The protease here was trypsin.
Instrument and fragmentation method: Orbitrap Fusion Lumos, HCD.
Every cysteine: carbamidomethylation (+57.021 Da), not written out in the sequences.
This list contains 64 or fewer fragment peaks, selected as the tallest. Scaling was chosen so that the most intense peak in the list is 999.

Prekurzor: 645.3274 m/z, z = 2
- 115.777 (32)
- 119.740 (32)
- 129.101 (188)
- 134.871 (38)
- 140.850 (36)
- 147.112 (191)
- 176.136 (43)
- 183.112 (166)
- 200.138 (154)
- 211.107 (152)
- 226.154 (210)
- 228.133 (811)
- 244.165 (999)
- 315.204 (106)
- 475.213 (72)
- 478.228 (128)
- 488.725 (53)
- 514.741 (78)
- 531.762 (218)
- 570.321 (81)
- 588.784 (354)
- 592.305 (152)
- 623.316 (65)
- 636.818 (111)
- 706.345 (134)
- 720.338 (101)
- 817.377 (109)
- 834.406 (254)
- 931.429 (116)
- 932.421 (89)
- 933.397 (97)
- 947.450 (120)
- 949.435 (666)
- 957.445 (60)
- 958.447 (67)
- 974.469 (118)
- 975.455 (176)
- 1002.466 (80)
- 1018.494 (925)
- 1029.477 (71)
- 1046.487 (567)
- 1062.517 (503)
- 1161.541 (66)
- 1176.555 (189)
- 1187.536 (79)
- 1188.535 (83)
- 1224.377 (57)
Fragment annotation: 147.112 [y1] | 244.165 [y2] | 315.204 [y3] | 570.321 [y6] | 949.435 [y9] | 475.213 [y9^2] | 1062.517 [y10] | 531.762 [y10^2] | 1176.555 [y11] | 588.784 [y11^2] | 228.133 [b2] | 478.228 [b4] | 720.338 [b6] | 817.377 [b7] | 975.455 [b9] | 1046.487 [b10] | 129.101 [y1-18] | 226.154 [y2-18] | 931.429 [y9-18] | 932.421 [y9-17] | 211.107 [b2-17] | 957.445 [b9-18] | 1029.477 [b10-17] | 200.138 [a2] | 947.450 [a9] | 1018.494 [a10] | 636.818 [precursor-17^2] | 958.447 [b9-18 13C]
Candidate: LNIDQNPGTAPK with a sodium ion in place of a proton (+21.982 Da) (unlocalised), probability 0.90
Observed mass: 1288.640 Da